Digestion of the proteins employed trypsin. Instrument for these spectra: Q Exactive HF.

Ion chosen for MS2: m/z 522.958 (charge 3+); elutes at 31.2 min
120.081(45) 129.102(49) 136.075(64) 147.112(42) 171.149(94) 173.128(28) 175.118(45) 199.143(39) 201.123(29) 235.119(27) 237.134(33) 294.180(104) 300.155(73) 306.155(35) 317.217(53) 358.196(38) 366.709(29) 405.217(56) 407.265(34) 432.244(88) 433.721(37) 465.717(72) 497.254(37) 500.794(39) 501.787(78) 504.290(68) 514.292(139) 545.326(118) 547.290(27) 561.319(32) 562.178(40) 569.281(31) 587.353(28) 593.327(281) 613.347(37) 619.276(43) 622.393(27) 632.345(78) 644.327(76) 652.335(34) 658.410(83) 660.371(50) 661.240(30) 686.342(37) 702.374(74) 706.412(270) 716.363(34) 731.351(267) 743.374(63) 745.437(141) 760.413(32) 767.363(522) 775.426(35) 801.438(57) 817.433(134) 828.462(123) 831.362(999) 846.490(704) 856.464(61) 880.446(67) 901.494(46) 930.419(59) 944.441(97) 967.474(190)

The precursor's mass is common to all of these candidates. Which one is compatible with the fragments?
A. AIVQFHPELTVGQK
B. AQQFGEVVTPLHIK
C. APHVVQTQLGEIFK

C; APHVVQTQLGEIFK.

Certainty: 99%
Fragment annotation: immonium F = 120.081 | y1-H2O+ = 129.102 | y1+ = 147.112 | y2+ = 294.180 | b3+ = 306.155 | b7-H2O++ = 358.196 | y3+ = 407.265 | b5+ = 504.290 | y5+ = 593.327 | b6+ = 632.345 | y6+ = 706.412 | b7-NH3+ = 716.363